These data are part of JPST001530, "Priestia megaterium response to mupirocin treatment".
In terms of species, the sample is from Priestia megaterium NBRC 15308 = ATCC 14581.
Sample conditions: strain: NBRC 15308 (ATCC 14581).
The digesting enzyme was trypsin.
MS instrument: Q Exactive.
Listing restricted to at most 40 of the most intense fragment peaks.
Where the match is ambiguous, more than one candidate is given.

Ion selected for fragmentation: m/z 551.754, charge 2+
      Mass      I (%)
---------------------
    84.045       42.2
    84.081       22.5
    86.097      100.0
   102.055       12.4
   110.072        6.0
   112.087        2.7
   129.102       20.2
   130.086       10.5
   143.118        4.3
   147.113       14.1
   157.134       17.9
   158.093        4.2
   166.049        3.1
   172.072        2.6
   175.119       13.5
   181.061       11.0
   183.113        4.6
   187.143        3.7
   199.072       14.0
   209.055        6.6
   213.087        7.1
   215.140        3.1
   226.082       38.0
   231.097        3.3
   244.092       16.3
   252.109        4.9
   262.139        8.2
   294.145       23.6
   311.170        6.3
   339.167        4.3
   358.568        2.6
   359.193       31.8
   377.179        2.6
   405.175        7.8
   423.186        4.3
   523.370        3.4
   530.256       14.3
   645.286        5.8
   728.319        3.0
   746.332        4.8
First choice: ENLTDGNPDK - almost certain, 99%
Formula: C44H71N13O20
Calculated mass: 1101.4938 Da
Matched intensity: 71%
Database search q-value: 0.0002
From protein: glucose 1-dehydrogenase [NAD(P)(+)] (BG04_3568, A0A0B6AQ34)
Neutral mass: 1101.493 Da
Residues the ladder does not order: E1-N2, G6-N7
Peak labels: y1 at 147.113 | y2 at 262.139 | y3 at 359.193 | y5 at 530.256 | y6 at 645.286 | y7 at 746.332 | b2 at 244.092 | y1-H2O at 129.102 | y1-NH3 at 130.086 | y7-H2O at 728.319 | b2-H2O at 226.082 | b3-H2O at 339.167 | a1 at 102.055 | int GN at 172.072 | int LT-CO at 187.143 | int PD at 213.087 | int LT at 215.140 | imm E-H2O at 84.045 | imm K-NH3 at 84.081 | imm L/I at 86.097